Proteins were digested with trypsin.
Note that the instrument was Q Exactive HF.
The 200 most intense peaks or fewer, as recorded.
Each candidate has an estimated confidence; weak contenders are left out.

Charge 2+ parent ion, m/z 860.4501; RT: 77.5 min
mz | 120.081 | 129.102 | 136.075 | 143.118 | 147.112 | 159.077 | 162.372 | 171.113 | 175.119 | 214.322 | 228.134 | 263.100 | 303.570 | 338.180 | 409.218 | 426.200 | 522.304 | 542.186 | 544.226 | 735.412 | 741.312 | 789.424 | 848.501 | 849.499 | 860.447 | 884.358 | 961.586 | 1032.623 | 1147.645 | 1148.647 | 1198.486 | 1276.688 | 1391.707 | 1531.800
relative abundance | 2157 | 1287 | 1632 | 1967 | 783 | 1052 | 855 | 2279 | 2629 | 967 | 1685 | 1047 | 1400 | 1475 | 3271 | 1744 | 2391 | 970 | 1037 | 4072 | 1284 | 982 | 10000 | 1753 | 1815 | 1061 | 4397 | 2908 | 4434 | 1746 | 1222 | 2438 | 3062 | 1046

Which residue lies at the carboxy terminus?
Arginine (R).

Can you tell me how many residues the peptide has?
The peptide is 16 residues long.

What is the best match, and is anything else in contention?
1) GLGTDEDAIINVLAYR: 0.99

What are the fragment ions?
175.119 → y1
338.180 → y2
409.218 → y3
522.304 → y4
735.412 → y6
848.501 → y7
961.586 → y8
1032.623 → y9
1147.645 → y10
1276.688 → y11
1391.707 → y12
171.113 → b2
228.134 → b3
1531.800 → y14-H2O
426.200 → b5-H2O
741.312 → b8-H2O
143.118 → a2
860.447 → precursor++
159.077 → internal-GT
136.075 → imm(Y)
849.499 → y7 13C
1148.647 → y10 13C

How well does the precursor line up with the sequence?
The calculated m/z is 860.4492, so the error is +1.0 ppm.